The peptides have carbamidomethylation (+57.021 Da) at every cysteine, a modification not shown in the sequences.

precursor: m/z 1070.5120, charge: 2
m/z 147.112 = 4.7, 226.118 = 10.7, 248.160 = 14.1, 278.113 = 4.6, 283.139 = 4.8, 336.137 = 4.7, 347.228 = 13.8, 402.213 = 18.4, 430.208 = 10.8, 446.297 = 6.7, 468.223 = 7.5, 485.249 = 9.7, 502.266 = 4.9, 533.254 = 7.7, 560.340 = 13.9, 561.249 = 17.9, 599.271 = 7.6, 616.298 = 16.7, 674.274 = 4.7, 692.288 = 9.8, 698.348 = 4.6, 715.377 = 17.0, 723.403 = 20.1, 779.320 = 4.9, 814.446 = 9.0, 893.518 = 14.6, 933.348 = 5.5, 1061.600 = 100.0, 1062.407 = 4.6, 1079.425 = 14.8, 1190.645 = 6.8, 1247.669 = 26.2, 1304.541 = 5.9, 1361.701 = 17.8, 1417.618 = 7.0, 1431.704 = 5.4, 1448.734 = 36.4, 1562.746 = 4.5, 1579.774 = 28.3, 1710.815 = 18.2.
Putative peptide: GPAGFMMSNGEPAGLYNVVTK, probability 0.99
Calculated mass: 2139.0129 Da
Error: -1.6 ppm
Bond coverage: 16 of 20
From protein: TonB-dependent siderophore receptor (PBR_0438, D8DUF8)
Location: 159-179
Species: Segatella baroniae
Neutral mass: 2139.009 Da
Fragment matches: [(1061.600, "y10"), (1448.734, "y14"), (1579.774, "y15"), (1247.669, "y12"), (723.403, "y6"), (402.213, "a5"), (1710.815, "y16"), (561.249, "b6"), (1361.701, "y13"), (1079.425, "b11"), (248.160, "y2"), (560.340, "y5"), (347.228, "y3"), (430.208, "b5"), (226.118, "b3"), (692.288, "b7"), (533.254, "a6"), (1417.618, "b15"), (1190.645, "y11"), (446.297, "y4"), (1304.541, "b14"), (1431.704, "y14-NH3"), (779.320, "b8"), (502.266, "int. PAGLY"), (283.139, "b4"), (147.112, "y1"), (674.274, "b7-H2O"), (336.137, "int. GFM"), (1062.407, "b11-NH3"), (278.113, "int. YN"), (1562.746, "y15-NH3")]

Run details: This sample is of Segatella baroniae B14 origin. Enzymatic digestion was performed using trypsin. Measured on Q Exactive HF (HCD).